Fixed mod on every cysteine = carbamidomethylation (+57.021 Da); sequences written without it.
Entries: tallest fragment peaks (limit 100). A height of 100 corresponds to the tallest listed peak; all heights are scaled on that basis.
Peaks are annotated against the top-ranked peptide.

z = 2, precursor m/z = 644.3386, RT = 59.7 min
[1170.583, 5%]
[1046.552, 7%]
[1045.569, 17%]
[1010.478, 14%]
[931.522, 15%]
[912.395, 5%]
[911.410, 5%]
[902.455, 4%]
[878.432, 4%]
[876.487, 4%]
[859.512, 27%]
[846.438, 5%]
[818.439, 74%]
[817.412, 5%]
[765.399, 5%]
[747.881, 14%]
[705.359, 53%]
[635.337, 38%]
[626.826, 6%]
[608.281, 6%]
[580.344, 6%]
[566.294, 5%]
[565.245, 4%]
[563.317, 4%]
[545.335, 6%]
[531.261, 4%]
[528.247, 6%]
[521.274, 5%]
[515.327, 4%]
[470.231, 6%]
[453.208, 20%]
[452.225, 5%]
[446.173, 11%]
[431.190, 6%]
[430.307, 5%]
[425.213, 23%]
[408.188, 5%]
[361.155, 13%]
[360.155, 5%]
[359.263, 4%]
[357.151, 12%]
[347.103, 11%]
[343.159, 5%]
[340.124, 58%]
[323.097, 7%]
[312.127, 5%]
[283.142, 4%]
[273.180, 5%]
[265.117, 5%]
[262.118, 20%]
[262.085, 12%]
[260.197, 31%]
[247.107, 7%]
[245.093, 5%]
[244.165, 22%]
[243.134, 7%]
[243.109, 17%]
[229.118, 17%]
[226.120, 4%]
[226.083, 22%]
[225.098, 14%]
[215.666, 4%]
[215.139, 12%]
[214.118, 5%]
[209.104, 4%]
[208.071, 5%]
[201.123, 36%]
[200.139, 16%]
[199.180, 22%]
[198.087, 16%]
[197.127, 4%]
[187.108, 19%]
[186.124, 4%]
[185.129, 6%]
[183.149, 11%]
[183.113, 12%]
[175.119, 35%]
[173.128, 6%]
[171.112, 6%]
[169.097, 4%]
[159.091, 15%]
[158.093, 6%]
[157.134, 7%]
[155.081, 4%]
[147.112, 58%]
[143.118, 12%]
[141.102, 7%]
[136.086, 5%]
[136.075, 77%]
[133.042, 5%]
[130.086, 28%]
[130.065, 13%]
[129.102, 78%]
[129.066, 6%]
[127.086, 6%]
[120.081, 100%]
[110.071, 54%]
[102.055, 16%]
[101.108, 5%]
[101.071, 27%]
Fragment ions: 147.112 is y1; 260.197 is y2; 359.263 is y3; 430.307 is y4; 545.335 is y5; 705.359 is y6; 818.439 is y7; 931.522 is y8; 1045.569 is y9; 243.109 is b2; 357.151 is b3; 470.231 is b4; 129.102 is y1-H2O; 130.086 is y1-NH3; 225.098 is b2-H2O; 226.083 is b2-NH3; 340.124 is b3-NH3; 452.225 is b4-H2O; 453.208 is b4-NH3; 566.294 is b5-NH3; 911.410 is b8-H2O; 912.395 is b8-NH3; 1010.478 is b9-H2O; 101.071 is a1; 635.337 is prec-H2O++; 347.103 is CDA internal; 446.173 is CDAV internal; 101.108 is immonium K; 133.042 is immonium C(cam)
Putative peptide: QNNLLCDAVLK
Est. probability: 0.99
Runners-up: none close
PTMs: only the fixed ones; Molecular formula: C54H94N16O18S; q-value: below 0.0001; Protein match: Kelch-like protein diablo (A0A7M7Q1C6); Location: 72-82; Precursor neutral mass: 1286.663 Da; Residues whose order the peaks leave open: Q1-N2

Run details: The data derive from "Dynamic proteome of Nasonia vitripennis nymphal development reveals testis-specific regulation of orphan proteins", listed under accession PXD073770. The sample derives from Nasonia vitripennis. Cleavage enzyme: trypsin. The spectra were recorded on Q Exactive HF.